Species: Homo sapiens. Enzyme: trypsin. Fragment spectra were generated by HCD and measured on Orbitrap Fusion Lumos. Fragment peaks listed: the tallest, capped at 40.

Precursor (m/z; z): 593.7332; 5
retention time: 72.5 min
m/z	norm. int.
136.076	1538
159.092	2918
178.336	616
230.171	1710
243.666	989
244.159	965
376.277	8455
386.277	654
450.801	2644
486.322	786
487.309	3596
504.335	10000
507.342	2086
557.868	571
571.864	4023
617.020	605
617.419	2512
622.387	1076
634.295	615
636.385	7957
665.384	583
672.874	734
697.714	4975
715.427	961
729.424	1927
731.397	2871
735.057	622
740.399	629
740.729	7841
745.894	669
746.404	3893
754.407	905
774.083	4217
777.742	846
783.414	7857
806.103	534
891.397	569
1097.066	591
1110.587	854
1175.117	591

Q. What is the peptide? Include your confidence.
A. (tmt)-AIK(tmt)ELEEWYARQDEQLQK(tmt) - 99%

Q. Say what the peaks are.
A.
mz,ion
504.335,y2
376.277,y1
636.385,b7^2
783.414,b15^3
740.729,b14^3
697.714,b13^3
571.864,b6^2
487.309,y2-17
159.092,immonium W
450.801,b4^2
617.419,y3
507.342,b5^2
729.424,b8^2
230.171,whole tag
136.076,immonium Y
244.159,y2-17^2
754.407,y10^2
1110.587,b14^2
486.322,y2-18
672.874,y9^2
745.894,y10-17^2
386.277,b3^2

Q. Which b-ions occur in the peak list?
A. b3, b4, b5, b6, b7, b8, b13, b14 and b15.

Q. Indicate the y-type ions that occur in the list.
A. y1, y2, y3, y9 and y10.

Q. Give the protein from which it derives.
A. Clathrin light chain A (CLTA, P09496), residues 139 to 156.

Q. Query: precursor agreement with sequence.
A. Taking 593.7338 as the calculated m/z, the error equals -1.0 ppm.